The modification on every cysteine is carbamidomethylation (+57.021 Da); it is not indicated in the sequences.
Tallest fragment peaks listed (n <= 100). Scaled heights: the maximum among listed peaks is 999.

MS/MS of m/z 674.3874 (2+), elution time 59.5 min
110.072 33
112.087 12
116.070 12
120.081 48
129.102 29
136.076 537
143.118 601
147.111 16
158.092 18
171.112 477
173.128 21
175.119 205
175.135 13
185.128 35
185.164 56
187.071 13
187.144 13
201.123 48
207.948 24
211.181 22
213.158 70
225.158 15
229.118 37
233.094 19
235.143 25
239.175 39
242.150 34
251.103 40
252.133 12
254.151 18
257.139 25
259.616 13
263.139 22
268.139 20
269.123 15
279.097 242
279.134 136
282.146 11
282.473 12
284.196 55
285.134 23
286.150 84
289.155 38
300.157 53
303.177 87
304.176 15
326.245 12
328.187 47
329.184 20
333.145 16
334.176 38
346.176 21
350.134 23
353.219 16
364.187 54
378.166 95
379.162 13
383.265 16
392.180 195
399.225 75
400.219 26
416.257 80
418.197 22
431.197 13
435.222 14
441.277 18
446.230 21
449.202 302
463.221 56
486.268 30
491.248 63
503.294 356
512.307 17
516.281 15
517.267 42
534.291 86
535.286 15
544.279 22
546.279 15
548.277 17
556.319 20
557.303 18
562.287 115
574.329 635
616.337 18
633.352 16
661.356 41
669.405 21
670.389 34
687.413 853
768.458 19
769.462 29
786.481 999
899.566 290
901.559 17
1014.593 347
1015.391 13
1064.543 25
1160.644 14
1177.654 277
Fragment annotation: y_1 +R 175.119, y_2 +Q 303.177, y_3 +L 416.257, y_4 +S 503.294, y_5 +A 574.329, y_6 +L 687.413, y_7 +V 786.481, y_8 +I 899.566, y_9 +D 1014.593, y_10 +Y 1177.654, b_2 +AV 171.112, b_3 +Y 334.176, b_4 +D 449.202, b_5 +I 562.287, b_6 +V 661.356, y_1-NH3 158.092, y_2-NH3 286.150, y_4-NH3 486.268, y_5-H2O 556.319, y_5-NH3 557.303, y_6-H2O 669.405, y_6-NH3 670.389, y_7-NH3 769.462, y_8-H2O 2+ 441.277, b_5-H2O 544.279, a_2 143.118, a_5 534.291, SL-CO internal 173.128, LA internal 185.128, IV-CO internal 185.164, SL internal 201.123, IV internal 213.158, DI internal 229.118, VY-CO internal 235.143, LQ internal 242.150, YD-CO internal 251.103, VY internal 263.139, YD internal 279.097, VLA internal 284.196, IVL internal 326.245, DIV internal 328.187, SLQ internal 329.184, VYD internal 378.166, YDI internal 392.180, ASLQ internal 400.219, VYDI internal 491.248, imm R-NH3 112.087, imm Y 136.076
Putative peptide: AVYDIVLASLQR 0.99
Elemental formula: C61H102N16O18
Precursor error: +3.3 ppm
Intensity explained: 86%
Order not shown by the fragments: A1-V2

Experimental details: The digest was prepared with trypsin. MS2 spectra: HCD, acquired on Q Exactive.